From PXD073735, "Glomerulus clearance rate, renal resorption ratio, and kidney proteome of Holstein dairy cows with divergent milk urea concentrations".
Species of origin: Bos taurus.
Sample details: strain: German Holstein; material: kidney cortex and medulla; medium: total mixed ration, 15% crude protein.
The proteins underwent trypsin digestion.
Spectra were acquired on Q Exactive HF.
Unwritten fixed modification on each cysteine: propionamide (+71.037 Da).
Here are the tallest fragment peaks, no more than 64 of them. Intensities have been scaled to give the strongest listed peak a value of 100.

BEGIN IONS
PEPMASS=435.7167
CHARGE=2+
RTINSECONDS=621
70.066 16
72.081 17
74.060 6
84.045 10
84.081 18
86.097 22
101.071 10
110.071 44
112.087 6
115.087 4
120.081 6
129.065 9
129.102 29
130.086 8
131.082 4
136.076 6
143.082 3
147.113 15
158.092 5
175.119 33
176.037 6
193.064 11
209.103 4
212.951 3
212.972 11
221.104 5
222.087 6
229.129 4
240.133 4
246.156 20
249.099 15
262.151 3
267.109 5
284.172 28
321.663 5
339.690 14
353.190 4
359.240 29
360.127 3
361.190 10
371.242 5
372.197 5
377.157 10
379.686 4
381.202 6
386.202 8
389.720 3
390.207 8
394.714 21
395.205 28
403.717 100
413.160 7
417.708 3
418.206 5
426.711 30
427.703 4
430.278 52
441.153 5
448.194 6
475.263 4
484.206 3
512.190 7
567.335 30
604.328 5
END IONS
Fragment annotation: 403.717 precursor-CH4SO++ | 430.278 y4 | 110.071 imm H | 175.119 y1 | 426.711 precursor-H2O++ | 567.335 y5 | 359.240 y3 | 284.172 y5++ | 86.097 imm L/I | 246.156 y2 | 339.690 y6-NH3++ | 84.045 imm Q-NH3 | 101.071 imm Q | 377.157 b3-CH4SO | 413.160 a3 | 512.190 b4 | 176.037 b1 | 448.194 b4-CH4SO | 112.087 imm R-NH3 | 158.092 y1-NH3 | 441.153 b3 | 229.129 y2-NH3 | 209.103 int HA
Best candidate: [+27.9949]-M[+15.9949]QHAIAR
Confidence: highly likely, 90%
Other possibilities: none close
PTMs: formylation on the N-terminus and oxidation on M1
Formula: C35H59N13O11S
Calculated mass: 869.4178 Da
Mass error: +1.2 ppm
Intensity explained: 59%
Backbone bonds with an ion: 6 of 6
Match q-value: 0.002
Species: Bos taurus
Observed mass: 869.419 Da
Order not shown by the fragments: none